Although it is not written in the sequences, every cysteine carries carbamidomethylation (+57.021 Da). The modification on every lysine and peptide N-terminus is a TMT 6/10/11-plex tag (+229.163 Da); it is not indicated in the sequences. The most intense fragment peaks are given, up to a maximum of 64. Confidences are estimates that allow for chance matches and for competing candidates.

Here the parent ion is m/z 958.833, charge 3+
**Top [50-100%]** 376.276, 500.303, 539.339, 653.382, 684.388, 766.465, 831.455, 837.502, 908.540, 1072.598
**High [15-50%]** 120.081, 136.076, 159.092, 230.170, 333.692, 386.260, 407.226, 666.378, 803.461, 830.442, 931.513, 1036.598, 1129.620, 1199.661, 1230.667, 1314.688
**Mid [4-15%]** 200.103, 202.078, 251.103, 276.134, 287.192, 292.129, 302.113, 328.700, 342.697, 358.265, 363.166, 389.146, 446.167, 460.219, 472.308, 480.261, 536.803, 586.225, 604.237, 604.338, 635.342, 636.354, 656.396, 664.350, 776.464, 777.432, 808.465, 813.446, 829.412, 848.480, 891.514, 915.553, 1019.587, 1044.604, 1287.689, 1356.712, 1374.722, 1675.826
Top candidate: GVNPSFQLGTGSWDYQAALNYK
Probability correct: 99%
Elemental formula: C126[13C]8H198N30[15N]2O38
Matched intensity: 85%
Source protein: Transporter (EU348_12580, A0A411DNV3)
Position in protein: 171-192
Measured neutral mass: 2873.477 Da
Specificity: one end was not made by the enzyme
Residues the ladder does not order: P4-S5, Q7-L8
Fragment matches: imm F 120.081; imm Y 136.076; imm W 159.092; int QA 200.103; tag ion 230.170; int FQ 276.134; b1+ 287.192; int YQ 292.129; int WD 302.113; a2+ 358.265; int SFQ 363.166; y1+ 376.276; b2+ 386.260; int SWD 389.146; int GSWD 446.167; int PSFQ 460.219; a3+ 472.308; b3+ 500.303; y2+ 539.339; y3-NH3+ 636.354; y3+ 653.382; a5+ 656.396; b5-H2O+ 666.378; b5+ 684.388; y4+ 766.465; a6+ 803.461; b6-H2O+ 813.446; b6+ 831.455; y5+ 837.502; y6-NH3+ 891.514; y6+ 908.540; y7+ 1036.598; a8+ 1044.604; b8+ 1072.598; b9+ 1129.620; y8+ 1199.661; b10+ 1230.667; b11+ 1287.689; y9+ 1314.688; b12-H2O+ 1356.712; b12+ 1374.722; b14+ 1675.826

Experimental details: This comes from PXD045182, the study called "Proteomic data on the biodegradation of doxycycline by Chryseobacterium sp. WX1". The sample under study is from Chryseobacterium sp. P567. The sample: strain: WX1; material: cells; time: 24 h; medium: doxycycline degradation medium. Proteins were proteolysed with trypsin. The mass spectrometer used was Orbitrap Exploris 480, with HCD as the fragmentation method.